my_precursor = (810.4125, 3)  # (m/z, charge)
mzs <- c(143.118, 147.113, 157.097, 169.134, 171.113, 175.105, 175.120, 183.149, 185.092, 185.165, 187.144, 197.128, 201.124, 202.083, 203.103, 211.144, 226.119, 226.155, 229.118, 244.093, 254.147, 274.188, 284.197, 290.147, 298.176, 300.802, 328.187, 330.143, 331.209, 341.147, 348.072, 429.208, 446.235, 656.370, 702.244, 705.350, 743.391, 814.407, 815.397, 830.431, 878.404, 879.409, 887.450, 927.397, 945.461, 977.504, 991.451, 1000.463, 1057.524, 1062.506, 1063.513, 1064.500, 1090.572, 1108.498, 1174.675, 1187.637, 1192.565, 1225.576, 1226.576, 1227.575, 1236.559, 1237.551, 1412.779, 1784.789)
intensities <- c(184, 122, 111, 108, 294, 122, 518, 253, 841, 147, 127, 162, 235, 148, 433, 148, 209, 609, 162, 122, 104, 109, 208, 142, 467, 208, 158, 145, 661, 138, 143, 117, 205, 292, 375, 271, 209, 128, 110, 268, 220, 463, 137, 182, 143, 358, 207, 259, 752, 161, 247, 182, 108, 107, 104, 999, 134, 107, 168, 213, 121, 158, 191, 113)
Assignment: TTLPQDC[Carbamidomethyl]SNPKPIFSSPIN[Deamidated]GVR
Match probability: 0.99
Could also be: none close
Modifications: carbamidomethylation on C7 and deamidation on N19; Calculated monoisotopic mass: 2428.2057 Da; Bond coverage: 14 of 21; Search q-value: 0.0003; From protein: Beta-galactosidase (Glb1, A6I3N5); Location: 421-442; Protein's organism: Rattus norvegicus; Observed mass: 2428.216 Da; Residues the ladder does not order: P4-D6, C7-N9, P10-K11, P17-I18
Fragment ions:
* 1187.637 = y11
* 185.092 = b2-18
* 1057.524 = y19^2+
* 331.209 = y3
* 226.155 = internal PK
* 175.120 = y1
* 298.176 = b3-18
* 203.103 = b2
* 977.504 = y9
* 656.370 = y6
* 705.350 = y19^3+
* 830.431 = y8
* 1000.463 = y18-17^2+
* 183.149 = internal LP-28
* 201.124 = internal IN[Deamidated]-28
* 743.391 = y7
* 226.119 = internal PQ
* 446.235 = y4
* 1412.779 = y13
* 229.118 = internal IN[Deamidated]
* 202.083 = internal SN
* 211.144 = internal LP
* 341.147 = internal PQD
* 887.450 = y16^2+
* 175.105 = a2
* 244.093 = internal QD
* 429.208 = y4-17
* 157.097 = internal GV
* 274.188 = y2
* 1090.572 = y10
* 1225.576 = b11-17

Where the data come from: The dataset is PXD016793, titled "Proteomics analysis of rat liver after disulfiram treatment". The material is from Rattus norvegicus. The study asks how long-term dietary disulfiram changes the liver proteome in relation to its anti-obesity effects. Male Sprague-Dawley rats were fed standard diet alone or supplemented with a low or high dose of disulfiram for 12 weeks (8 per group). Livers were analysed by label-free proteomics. Conditions of this sample: strain: Sprague-Dawley; material: liver; treatment: disulfiram; dose: 100 mg/kg body weight; medium: standard diet; time: 12 weeks. Enzyme: trypsin. Mass spectrometer: Q Exactive. Fragmentation method: HCD.